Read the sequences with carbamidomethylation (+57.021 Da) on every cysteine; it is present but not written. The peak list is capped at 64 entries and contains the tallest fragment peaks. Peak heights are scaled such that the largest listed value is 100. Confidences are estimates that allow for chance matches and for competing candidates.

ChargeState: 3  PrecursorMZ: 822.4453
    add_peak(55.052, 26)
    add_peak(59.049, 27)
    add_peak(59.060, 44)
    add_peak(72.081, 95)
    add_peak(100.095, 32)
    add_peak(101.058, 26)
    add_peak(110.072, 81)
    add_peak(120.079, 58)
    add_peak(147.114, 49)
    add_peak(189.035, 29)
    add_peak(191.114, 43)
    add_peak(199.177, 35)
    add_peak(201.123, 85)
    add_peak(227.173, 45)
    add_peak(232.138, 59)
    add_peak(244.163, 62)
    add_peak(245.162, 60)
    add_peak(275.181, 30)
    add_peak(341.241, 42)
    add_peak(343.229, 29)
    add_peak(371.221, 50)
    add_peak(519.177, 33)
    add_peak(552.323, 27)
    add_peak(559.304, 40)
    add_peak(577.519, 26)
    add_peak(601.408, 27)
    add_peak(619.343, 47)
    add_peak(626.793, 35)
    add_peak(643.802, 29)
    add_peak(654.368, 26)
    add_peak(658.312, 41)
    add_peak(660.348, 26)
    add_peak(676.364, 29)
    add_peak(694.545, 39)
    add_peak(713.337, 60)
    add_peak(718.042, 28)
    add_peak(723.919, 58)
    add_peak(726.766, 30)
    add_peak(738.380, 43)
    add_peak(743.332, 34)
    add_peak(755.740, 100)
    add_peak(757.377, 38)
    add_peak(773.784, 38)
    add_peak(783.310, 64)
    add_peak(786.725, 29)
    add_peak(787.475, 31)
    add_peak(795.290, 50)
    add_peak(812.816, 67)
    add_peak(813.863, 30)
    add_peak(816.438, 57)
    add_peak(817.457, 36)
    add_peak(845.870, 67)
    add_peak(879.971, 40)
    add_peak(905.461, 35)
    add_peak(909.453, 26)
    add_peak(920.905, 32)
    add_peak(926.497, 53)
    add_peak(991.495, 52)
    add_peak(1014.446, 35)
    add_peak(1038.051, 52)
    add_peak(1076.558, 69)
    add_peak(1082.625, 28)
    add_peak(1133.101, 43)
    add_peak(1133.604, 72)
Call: SILGLSHGFLLGHLQSEGLDFPK (prob. 65%); else anything else (prob. 35%)
Observed mass: 2464.314 Da
Matched peaks:
    add_peak(55.052, 26) n/a
    add_peak(59.049, 27) n/a
    add_peak(59.060, 44) n/a
    add_peak(72.081, 95) n/a
    add_peak(100.095, 32) n/a
    add_peak(101.058, 26) n/a
    add_peak(110.072, 81) imm(H)
    add_peak(120.079, 58) imm(F)
    add_peak(147.114, 49) y1
    add_peak(189.035, 29) n/a
    add_peak(191.114, 43) n/a
    add_peak(199.177, 35) n/a
    add_peak(201.123, 85) b2
    add_peak(227.173, 45) n/a
    add_peak(232.138, 59) n/a
    add_peak(244.163, 62) y2
    add_peak(245.162, 60) n/a
    add_peak(275.181, 30) n/a
    add_peak(341.241, 42) n/a
    add_peak(343.229, 29) n/a
    add_peak(371.221, 50) n/a
    add_peak(519.177, 33) n/a
    add_peak(552.323, 27) n/a
    add_peak(559.304, 40) n/a
    add_peak(577.519, 26) n/a
    add_peak(601.408, 27) n/a
    add_peak(619.343, 47) y5
    add_peak(626.793, 35) n/a
    add_peak(643.802, 29) n/a
    add_peak(654.368, 26) n/a
    add_peak(658.312, 41) n/a
    add_peak(660.348, 26) n/a
    add_peak(676.364, 29) y6
    add_peak(694.545, 39) n/a
    add_peak(713.337, 60) n/a
    add_peak(718.042, 28) y20+++
    add_peak(723.919, 58) n/a
    add_peak(726.766, 30) n/a
    add_peak(738.380, 43) n/a
    add_peak(743.332, 34) n/a
    add_peak(755.740, 100) y21+++
    add_peak(757.377, 38) n/a
    add_peak(773.784, 38) n/a
    add_peak(783.310, 64) n/a
    add_peak(786.725, 29) n/a
    add_peak(787.475, 31) n/a
    add_peak(795.290, 50) n/a
    add_peak(812.816, 67) n/a
    add_peak(813.863, 30) n/a
    add_peak(816.438, 57) parent-H2O+++
    add_peak(817.457, 36) n/a
    add_peak(845.870, 67) n/a
    add_peak(879.971, 40) n/a
    add_peak(905.461, 35) n/a
    add_peak(909.453, 26) n/a
    add_peak(920.905, 32) n/a
    add_peak(926.497, 53) n/a
    add_peak(991.495, 52) y18++
    add_peak(1014.446, 35) n/a
    add_peak(1038.051, 52) b20++
    add_peak(1076.558, 69) y20++
    add_peak(1082.625, 28) n/a
    add_peak(1133.101, 43) y21++
    add_peak(1133.604, 72) y21++ iso1

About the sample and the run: Sample source (organism): Morus alba. The sample: material: suspension culture cells; extract: total protein, phenol extraction, tryptic digest; time: 24 h. The digestion used trypsin. The fragmentation method was CID, and the measurements were made on 6550 iFunnel Q-TOF LC/MS.